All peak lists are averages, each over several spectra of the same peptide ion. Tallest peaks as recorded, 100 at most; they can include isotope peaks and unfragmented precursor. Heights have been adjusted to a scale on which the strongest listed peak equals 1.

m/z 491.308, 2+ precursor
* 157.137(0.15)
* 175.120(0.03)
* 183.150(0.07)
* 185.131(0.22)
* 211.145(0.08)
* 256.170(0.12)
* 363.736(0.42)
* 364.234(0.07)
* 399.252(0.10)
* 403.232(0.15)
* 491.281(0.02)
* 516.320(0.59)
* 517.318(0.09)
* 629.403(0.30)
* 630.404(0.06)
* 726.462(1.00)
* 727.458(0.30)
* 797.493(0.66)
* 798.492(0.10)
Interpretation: ALAPILIDR
P(correct): 0.99
PTMs: none; Calculated monoisotopic mass: 980.6019 Da; Intensity explained: 100%; Bonds covered: 6 of 8; Stretches of unproven order: A1-L2, I7-D8
Fragment ions: 175.12 (y1 +R); 403.23 (y3 +ID); 516.32 (y4 +L); 629.40 (y5 +I); 726.46 (y6 +P); 363.74 (y6^2+); 797.49 (y7 +A); 399.25 (y7^2+); 185.13 (b2 +AL); 256.17 (b3 +A); 157.14 (a2); 183.15 (internal PI-CO); 211.15 (internal PI); 364.23 (y6^2+ isotope); 517.32 (y4 isotope); 630.40 (y5 isotope); 727.46 (y6 isotope); 798.49 (y7 isotope)

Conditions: Species of origin: Zea mays. The technique used to fragment the peptides was CID.